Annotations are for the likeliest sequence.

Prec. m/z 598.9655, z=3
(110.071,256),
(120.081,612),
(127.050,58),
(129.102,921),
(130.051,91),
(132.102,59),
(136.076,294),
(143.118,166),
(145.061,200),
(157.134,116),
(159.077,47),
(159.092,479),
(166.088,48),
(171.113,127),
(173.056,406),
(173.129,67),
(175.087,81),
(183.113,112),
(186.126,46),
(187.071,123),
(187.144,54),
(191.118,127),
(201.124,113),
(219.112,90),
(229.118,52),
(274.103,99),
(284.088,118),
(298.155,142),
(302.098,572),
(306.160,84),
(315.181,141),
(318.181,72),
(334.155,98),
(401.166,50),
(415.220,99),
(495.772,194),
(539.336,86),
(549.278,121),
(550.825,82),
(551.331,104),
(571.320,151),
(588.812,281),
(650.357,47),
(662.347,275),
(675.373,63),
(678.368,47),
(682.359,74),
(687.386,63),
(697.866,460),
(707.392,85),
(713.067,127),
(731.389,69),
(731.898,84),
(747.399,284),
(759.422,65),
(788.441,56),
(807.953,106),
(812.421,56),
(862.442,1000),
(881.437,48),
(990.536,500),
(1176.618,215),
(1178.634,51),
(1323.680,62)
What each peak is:
- y1, 132.102
- y4, 415.220
- y5, 571.320
- y7, 862.442
- y8, 990.536
- y8^2, 495.772
- y9, 1176.618
- y9^2, 588.812
- y10, 1323.680
- y10^2, 662.347
- y11^2, 697.866
- y12^2, 747.399
- b2, 173.056
- b3, 302.098
- b4, 401.166
- y2-H2O, 171.113
- y6-NH3, 682.359
- b3-H2O, 284.088
- a2, 145.061
- a3, 274.103
- int. GE-CO, 159.077
- int. GE, 187.071
- int. AF-CO, 191.118
- int. EV-CO, 201.124
- int. AF, 219.112
- int. EV, 229.118
- int. FW-CO, 306.160
- int. WK, 315.181
- int. VAF, 318.181
- int. FW, 334.155
- immonium F, 120.081
- immonium Y, 136.076
- immonium W, 159.092
Candidates:
  DGEVAFWKYQRPEGL [99%]
PTMs: none | Chemical formula: C83H119N21O24 | Calculated mass: 1793.8737 Da | Error: +0.5 ppm | Intensity explained: 68% | Cleavages seen: 10 of 14 | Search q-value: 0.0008 | Source protein: Probable cytosolic iron-sulfur protein assembly protein CIAO1 (CIAO1, O76071) | Organism: Homo sapiens | Stretches of unproven order: D1-G2, Y9-Q10, P12-G14

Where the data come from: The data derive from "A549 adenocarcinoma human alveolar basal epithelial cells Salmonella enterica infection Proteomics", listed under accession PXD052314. The study's record names Escherichia coli and Homo sapiens. The sample: strain: A549; material: cells. Undigested sample; no protease applied. For these measurements the instrument was Orbitrap Exploris 480 and fragmentation was done by HCD.